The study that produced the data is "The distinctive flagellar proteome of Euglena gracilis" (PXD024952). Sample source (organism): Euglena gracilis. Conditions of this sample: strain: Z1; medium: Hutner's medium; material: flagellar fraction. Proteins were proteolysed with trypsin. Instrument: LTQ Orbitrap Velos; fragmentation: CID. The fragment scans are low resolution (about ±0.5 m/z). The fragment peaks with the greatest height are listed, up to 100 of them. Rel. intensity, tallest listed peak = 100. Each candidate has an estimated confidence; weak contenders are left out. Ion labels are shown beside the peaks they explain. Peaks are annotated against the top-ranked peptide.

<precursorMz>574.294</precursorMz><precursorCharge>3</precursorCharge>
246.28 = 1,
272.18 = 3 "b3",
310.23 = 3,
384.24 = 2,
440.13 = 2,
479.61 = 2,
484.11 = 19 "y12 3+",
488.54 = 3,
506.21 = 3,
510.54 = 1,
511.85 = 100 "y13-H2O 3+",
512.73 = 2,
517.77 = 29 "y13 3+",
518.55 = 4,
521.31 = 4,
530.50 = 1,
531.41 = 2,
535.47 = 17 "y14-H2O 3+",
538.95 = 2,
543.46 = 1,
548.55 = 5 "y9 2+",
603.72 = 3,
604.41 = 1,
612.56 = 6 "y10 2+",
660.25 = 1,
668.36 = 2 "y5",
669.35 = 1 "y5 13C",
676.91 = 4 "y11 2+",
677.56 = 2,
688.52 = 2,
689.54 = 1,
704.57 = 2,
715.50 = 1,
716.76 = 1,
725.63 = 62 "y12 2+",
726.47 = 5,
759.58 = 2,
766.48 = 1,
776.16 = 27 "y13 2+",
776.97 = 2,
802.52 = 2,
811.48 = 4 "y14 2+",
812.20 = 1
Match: VATPEQAQEVHEQVR
Estimated confidence: confident
Theoretical neutral mass: 1719.8540 Da; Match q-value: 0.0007